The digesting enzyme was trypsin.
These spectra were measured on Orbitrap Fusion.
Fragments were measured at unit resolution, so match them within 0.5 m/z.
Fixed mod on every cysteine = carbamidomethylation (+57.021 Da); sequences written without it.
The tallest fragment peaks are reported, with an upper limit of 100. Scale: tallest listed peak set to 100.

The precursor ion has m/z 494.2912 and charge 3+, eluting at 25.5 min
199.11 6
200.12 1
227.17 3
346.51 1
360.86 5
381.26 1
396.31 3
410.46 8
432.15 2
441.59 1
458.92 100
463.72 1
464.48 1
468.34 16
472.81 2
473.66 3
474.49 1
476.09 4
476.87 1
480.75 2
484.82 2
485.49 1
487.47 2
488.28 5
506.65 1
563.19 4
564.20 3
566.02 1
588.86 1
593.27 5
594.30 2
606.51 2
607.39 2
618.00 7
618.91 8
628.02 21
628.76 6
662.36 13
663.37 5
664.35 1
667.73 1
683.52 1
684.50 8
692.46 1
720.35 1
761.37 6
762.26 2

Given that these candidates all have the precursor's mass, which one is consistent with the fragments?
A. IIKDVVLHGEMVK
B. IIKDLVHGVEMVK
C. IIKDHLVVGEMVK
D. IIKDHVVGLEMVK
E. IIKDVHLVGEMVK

C = IIKDHLVVGEMVK. Tally of matched b and y ions: 9 for A, 10 for B, 16 for C, 11 for D and 11 for E.

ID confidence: 99%
Fragment ions: [(563.19, "y5"), (662.36, "y6"), (761.37, "y7"), (628.02, "y11^2"), (684.50, "y12^2"), (227.17, "b2"), (607.39, "b5"), (360.86, "b6^2"), (410.46, "b7^2"), (199.11, "a2"), (663.37, "y6 isotope"), (762.26, "y7 isotope")]